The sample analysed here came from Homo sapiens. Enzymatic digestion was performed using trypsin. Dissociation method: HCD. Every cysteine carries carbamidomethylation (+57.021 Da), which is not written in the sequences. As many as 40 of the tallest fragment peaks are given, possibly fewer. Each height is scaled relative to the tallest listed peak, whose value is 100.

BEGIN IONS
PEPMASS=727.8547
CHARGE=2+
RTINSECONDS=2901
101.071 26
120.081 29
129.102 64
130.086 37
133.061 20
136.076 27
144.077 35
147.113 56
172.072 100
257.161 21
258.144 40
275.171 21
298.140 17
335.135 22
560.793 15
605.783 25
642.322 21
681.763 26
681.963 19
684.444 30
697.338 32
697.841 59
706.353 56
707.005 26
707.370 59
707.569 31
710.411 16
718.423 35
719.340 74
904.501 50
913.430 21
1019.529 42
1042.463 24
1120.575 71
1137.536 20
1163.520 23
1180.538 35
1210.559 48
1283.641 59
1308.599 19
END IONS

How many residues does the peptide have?
Number of residues: 11.

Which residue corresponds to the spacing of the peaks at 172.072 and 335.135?
Between the peaks lies a gap of 163.063, matching tyrosine (Y), for which the residue mass is 163.063.

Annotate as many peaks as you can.
147.113 -> y1 +K; 275.171 -> y2 +Q; 718.423 -> y6; 904.501 -> y7 +W; 1019.529 -> y8 +D; 1120.575 -> y9 +T; 560.793 -> y9 2+; 1283.641 -> y10 +Y; 642.322 -> y10 2+; 172.072 -> b1 +[Carbamyl]-Q; 335.135 -> b2 +Y; 1180.538 -> b9; 1308.599 -> b10 +Q; 129.102 -> y1-H2O; 130.086 -> y1-NH3; 257.161 -> y2-H2O; 258.144 -> y2-NH3; 1163.520 -> b9-NH3; 144.077 -> a1; 719.340 -> p-NH3 2+; 101.071 -> Imm-Q; 136.076 -> Imm-Y

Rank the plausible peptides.
- [Carbamyl]-QYTDWSRTVQK [99%]